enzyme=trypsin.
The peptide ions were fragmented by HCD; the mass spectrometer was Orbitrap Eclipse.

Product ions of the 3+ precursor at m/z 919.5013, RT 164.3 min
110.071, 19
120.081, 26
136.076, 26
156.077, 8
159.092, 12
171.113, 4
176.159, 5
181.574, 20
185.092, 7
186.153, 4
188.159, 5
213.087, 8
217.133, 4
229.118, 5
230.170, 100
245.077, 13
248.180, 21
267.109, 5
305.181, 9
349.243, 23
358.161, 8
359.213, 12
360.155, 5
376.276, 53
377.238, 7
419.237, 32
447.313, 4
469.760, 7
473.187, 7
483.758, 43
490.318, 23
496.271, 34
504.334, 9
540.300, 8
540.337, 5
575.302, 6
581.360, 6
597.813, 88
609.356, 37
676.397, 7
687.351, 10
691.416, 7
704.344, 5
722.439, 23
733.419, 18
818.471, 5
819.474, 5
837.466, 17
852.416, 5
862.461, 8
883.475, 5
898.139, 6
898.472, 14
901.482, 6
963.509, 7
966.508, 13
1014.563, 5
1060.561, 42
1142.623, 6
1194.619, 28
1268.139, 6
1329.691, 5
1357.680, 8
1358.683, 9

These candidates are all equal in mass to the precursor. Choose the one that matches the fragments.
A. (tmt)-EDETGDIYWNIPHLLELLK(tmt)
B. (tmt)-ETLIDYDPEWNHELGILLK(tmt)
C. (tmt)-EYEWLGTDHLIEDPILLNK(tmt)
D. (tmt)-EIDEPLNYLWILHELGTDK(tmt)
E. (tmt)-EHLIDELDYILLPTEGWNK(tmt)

Best fit: E

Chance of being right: 0.99
What each peak is:
* 376.28 = y1
* 490.32 = y2
* 676.40 = y3
* 733.42 = y4
* 862.46 = y5
* 963.51 = y6
* 1060.56 = y7
* 359.21 = b1
* 496.27 = b2
* 609.36 = b3
* 305.18 = b3(2+)
* 722.44 = b4
* 837.47 = b5
* 419.24 = b5(2+)
* 966.51 = b6
* 483.76 = b6(2+)
* 540.30 = b7(2+)
* 1194.62 = b8
* 597.81 = b8(2+)
* 1357.68 = b9
* 581.36 = a3
* 1329.69 = a9
* 229.12 = int. ID
* 245.08 = int. DE
* 358.16 = int. IDE
* 473.19 = int. DELD
* 110.07 = immonium H
* 136.08 = immonium Y
* 159.09 = immonium W
* 230.17 = tag ion
* 1358.68 = b9 isotope